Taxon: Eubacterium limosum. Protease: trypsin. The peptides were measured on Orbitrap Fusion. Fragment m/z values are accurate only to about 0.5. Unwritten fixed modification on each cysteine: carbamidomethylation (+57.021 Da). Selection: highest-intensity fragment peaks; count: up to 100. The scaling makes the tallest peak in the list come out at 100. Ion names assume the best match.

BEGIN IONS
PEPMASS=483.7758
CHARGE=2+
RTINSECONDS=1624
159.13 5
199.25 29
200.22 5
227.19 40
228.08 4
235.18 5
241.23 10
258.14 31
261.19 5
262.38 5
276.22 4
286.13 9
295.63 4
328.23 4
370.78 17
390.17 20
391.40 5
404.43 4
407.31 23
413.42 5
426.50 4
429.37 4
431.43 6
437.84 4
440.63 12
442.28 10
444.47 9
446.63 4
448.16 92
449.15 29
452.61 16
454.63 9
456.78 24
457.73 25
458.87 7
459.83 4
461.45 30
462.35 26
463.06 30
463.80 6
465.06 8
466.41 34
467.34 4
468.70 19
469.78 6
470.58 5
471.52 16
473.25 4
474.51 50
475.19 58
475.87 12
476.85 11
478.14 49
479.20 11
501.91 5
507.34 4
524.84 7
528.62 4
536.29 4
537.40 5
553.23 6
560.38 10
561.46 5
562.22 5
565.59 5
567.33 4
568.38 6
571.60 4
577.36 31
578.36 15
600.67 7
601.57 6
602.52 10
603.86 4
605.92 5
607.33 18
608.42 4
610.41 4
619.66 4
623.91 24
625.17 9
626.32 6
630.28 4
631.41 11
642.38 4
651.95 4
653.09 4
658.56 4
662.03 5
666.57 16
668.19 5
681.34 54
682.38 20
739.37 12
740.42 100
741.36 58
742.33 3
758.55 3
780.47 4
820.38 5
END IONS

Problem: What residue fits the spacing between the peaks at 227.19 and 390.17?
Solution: The step is 162.98; tyrosine (Y) has residue mass 163.06 and matches it.

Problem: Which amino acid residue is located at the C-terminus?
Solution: Arginine, R.

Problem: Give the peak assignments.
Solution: 276.22 -> y_2 +TR, 407.31 -> y_3 +M, 478.14 -> y_4 +A, 577.36 -> y_5 +V, 740.42 -> y_6 +Y, 370.78 -> y_6++, 227.19 -> b_2 +LL, 390.17 -> b_3 +Y, 560.38 -> b_5 +VA, 199.25 -> a_2, 475.19 -> precursor-H2O++, 479.20 -> y_4 M+1, 561.46 -> b_5 M+1, 578.36 -> y_5 M+1, 741.36 -> y_6 M+1

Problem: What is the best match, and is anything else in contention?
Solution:
1. LLYVAMTR (prob. 98%)

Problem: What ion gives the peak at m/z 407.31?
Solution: The ion y_3 gives the peak at m/z 407.31; it corresponds to the last 3 residues (MTR), charge 1+.

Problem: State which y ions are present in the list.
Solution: y2, y3, y4, y5 and y6.

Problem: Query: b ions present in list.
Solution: b2, b3 and b5.